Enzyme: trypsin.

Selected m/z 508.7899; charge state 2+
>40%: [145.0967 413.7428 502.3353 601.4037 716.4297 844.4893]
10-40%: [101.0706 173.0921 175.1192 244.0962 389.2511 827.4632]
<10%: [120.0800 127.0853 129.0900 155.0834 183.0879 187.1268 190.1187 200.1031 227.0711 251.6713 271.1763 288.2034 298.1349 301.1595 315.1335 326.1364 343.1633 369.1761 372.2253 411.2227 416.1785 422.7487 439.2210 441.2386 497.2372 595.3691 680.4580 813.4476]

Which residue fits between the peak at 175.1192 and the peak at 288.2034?
gap=113.0842; residue=leucine or isoleucine (L/I); residue mass=113.0841

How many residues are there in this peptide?
It has 9 residues.

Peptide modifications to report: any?
No modifications to list.

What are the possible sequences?
1. TAQDVLTIR [confident, 99%]

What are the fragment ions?
175.1192 (y1 +R), 288.2034 (y2 +I), 389.2511 (y3 +T), 502.3353 (y4 +L), 251.6713 (y4^2), 601.4037 (y5 +V), 716.4297 (y6 +D), 844.4893 (y7 +Q), 422.7487 (y7^2), 173.0921 (b2 +TA), 416.1785 (b4 +QD), 271.1763 (y2-17), 372.2253 (y3-17), 827.4632 (y7-17), 413.7428 (y7-18^2), 155.0834 (b2-18), 497.2372 (b5-18), 145.0967 (a2), 200.1031 (int(AQ)), 343.1633 (int(QDV)), 101.0706 (Imm-Q)

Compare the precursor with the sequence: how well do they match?
The error is -0.9 ppm, given a calculated m/z of 508.7904.

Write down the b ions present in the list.
b2 and b4.

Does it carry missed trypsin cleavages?
Zero missed sites.